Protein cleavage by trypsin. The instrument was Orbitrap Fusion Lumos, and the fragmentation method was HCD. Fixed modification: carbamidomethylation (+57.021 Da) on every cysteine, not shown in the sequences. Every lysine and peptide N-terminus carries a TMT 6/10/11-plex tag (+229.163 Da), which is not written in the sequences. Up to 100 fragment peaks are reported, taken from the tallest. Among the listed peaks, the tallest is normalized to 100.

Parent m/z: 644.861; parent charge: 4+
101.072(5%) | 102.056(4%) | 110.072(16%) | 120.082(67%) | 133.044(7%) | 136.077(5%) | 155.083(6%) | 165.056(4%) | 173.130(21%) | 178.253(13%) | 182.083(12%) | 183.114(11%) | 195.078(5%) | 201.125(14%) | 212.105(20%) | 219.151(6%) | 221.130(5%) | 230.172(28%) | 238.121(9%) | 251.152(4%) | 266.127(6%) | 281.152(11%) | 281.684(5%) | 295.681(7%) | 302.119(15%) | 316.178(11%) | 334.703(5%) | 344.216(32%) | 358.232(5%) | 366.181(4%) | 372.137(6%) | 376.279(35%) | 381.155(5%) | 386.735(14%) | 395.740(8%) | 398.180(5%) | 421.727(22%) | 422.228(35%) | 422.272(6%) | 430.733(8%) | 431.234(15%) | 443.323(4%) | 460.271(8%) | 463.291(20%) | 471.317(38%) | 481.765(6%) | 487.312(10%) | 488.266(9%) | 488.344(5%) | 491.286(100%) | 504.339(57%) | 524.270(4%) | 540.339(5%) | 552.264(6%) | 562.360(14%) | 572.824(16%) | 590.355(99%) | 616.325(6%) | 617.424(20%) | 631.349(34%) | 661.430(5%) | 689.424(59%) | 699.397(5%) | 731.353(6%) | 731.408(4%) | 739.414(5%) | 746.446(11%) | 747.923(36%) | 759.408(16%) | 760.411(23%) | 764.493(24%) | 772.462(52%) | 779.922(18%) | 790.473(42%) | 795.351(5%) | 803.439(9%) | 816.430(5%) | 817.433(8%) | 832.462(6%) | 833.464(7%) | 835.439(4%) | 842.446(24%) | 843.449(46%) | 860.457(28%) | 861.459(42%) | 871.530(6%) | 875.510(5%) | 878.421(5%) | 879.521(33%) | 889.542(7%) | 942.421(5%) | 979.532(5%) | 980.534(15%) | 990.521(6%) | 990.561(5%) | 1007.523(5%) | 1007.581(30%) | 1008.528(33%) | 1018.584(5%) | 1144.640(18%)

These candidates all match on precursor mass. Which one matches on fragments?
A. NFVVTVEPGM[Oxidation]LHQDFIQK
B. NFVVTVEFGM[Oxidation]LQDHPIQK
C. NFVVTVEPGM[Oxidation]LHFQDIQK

A, i.e. NFVVTVEPGM[Oxidation]LHQDFIQK. b and y ions with a match: 16 for A, 11 for B and 14 for C.

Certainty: firm
Interpreted peaks:
491.286  b2
590.355  b3
120.082  imm(F)
689.424  b4
504.339  y2
772.462  b5-H2O
790.473  b5
747.923  y11-CH4SO(2+)
376.279  y1
879.521  y5
344.216  b1
1007.581  y6
230.172  tag ion
764.493  y4
173.130  int. VT-CO
463.291  a2
617.424  y3
779.922  y11(2+)
1144.640  y7
110.072  imm(H)
572.824  y7(2+)
302.119  int. PGM[Oxidation]
201.125  int. VT
562.360  a3
183.114  int. VT-H2O
487.312  y2-NH3
889.542  b6
552.264  int. PGM[Oxidation]LH
266.127  int. HQ
871.530  b6-H2O
155.083  int. PG
661.430  a4
101.072  imm(Q)
1018.584  b7
381.155  int. HQD
990.561  y6-NH3
835.439  y12-H2O(2+)
251.152  int. LH
102.056  imm(E)